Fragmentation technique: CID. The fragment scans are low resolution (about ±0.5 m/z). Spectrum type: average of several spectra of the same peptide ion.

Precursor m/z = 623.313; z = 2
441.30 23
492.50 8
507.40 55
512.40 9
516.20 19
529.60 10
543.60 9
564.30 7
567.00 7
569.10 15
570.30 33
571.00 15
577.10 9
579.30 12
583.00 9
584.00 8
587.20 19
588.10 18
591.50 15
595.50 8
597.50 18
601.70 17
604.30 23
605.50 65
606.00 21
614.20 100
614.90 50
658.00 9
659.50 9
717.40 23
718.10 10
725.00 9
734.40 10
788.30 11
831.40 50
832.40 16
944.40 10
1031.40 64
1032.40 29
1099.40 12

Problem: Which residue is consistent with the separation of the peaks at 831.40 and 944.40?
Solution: The interval measures 113.00 and matches leucine or isoleucine (L/I), residue mass 113.08.

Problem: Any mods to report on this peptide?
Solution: Yes. Modification(s): oxidation on M9.

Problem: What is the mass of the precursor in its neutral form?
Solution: Mass (neutral) 1244.611 Da, computed as (m/z − 1.00728) × 2.

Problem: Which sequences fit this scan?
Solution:
1. LTSLNFEFM[Oxidation]K (very strong)

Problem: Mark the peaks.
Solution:
* 441.30 = y3
* 570.30 = y4
* 717.40 = y5
* 831.40 = y6
* 944.40 = y7
* 1031.40 = y8
* 567.00 = y9^2
* 1099.40 = b9
* 507.40 = y8-18^2
* 512.40 = b5-17
* 614.20 = prec-18^2
* 832.40 = y6 isotope
* 1032.40 = y8 isotope

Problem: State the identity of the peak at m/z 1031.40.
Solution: Ion: y8. m/z: 1031.40. Corresponds to the last 8 residues (SLNFEFMK), charge 1+.

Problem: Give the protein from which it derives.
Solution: SAGA complex/NuA4 acetyltransferase complex subunit Tra1 (tra1, Q9HFE8), residues 448 to 457.